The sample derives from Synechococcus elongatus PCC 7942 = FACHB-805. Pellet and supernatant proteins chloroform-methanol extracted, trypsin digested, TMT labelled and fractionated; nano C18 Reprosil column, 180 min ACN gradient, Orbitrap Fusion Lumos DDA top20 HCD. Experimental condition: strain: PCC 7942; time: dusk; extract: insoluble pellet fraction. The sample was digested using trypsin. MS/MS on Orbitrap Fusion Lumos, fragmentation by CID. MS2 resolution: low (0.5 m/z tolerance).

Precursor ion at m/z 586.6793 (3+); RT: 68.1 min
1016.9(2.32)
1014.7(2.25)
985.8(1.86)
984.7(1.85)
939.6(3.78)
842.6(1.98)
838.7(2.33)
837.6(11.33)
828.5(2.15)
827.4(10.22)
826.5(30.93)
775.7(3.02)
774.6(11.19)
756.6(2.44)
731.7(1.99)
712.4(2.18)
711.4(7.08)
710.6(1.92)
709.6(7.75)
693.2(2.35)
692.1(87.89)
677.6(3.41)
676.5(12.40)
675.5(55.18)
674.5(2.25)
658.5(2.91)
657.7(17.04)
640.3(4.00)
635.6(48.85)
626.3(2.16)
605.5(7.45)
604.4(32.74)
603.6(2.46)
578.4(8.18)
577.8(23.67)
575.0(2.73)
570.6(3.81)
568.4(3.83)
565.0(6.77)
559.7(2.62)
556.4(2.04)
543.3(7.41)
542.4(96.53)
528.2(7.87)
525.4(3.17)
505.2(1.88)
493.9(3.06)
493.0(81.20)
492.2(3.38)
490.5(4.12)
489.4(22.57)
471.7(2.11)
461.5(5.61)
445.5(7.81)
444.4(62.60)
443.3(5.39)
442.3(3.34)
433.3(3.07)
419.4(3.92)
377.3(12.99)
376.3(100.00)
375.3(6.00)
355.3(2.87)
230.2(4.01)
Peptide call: (tmt)-TIPPAQM(ox)VADLK(tmt), probability 0.99
Elemental formula: C73[13C]8H138N16[15N]2O22S | Error: -0.1 ppm | Matched intensity: 81% | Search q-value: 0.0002 | Protein match: Bicarbonate transport ATP-binding protein CmpC (cmpC, Q55107) | Residues: 432-443 | Species: Synechococcus elongatus | Observed mass: 1757.016 Da
Explained peaks:
376.3 → y1
377.3 → y1 isotope
419.4 → b6++
444.4 → b2
445.5 → b2 isotope
461.5 → y6++
489.4 → y2
490.5 → y2 isotope
493.0 → b7++
525.4 → y7++
542.4 → b8++
577.8 → b9++
604.4 → y3
605.5 → y3 isotope
635.6 → b10++
657.7 → y10++ or y4-H2O
675.5 → y4
676.5 → y4 isotope
692.1 → b11++
709.6 → b5
710.6 → b5 isotope
756.6 → y5-H2O
774.6 → y5
775.7 → y5 isotope
837.6 → b6
838.7 → b6 isotope
984.7 → b7